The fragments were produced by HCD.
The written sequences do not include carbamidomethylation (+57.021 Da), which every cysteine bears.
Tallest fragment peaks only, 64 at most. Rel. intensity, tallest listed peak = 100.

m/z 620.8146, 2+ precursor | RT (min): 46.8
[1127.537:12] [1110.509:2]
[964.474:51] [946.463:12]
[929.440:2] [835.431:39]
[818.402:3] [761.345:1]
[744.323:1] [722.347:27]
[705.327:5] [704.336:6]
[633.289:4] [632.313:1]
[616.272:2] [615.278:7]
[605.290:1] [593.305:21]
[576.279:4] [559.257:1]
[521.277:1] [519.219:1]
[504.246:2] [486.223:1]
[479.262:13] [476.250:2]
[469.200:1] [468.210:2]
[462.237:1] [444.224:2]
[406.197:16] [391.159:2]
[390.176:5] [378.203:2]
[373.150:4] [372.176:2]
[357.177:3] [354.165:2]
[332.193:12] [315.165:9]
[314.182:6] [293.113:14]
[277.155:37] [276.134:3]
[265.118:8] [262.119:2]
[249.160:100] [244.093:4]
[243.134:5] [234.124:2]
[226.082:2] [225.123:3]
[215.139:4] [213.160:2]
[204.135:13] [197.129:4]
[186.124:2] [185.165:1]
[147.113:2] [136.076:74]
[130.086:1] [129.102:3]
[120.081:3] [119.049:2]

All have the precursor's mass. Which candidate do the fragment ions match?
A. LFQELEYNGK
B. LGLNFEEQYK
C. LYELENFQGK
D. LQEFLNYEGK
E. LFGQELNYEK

Candidate C.

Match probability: 99%
Assignments: 120.081 imm. F, 129.102 y1-H2O, 130.086 y1-NH3, 136.076 imm. Y, 147.113 y1, 186.124 y2-H2O, 204.135 y2, 215.139 int(EL-CO), 225.123 int(EL-H2O), 226.082 int(EN-H2O), 234.124 int(NF-CO), 243.134 int(EL), 244.093 int(EN), 249.160 a2, 262.119 int(NF), 265.118 int(YE-CO), 276.134 int(FQ), 277.155 b2, 293.113 int(YE), 314.182 y3-H2O, 315.165 y3-NH3, 332.193 y3, 354.165 int(ELE-H2O), 357.177 int(LEN), 372.176 int(ELE), 373.150 int(ENF-H2O), 378.203 a3, 390.176 int(NFQ), 391.159 int(ENF), 406.197 b3, 462.237 y4-NH3, 479.262 y4, 486.223 int(ELEN), 504.246 int(LENF), 519.219 int(ENFQ), 576.279 y5-NH3, 593.305 y5, 704.336 y6-H2O, 705.327 y6-NH3, 722.347 y6, 818.402 y7-NH3, 835.431 y7, 946.463 y8-H2O, 964.474 y8, 1110.509 y9-NH3, 1127.537 y9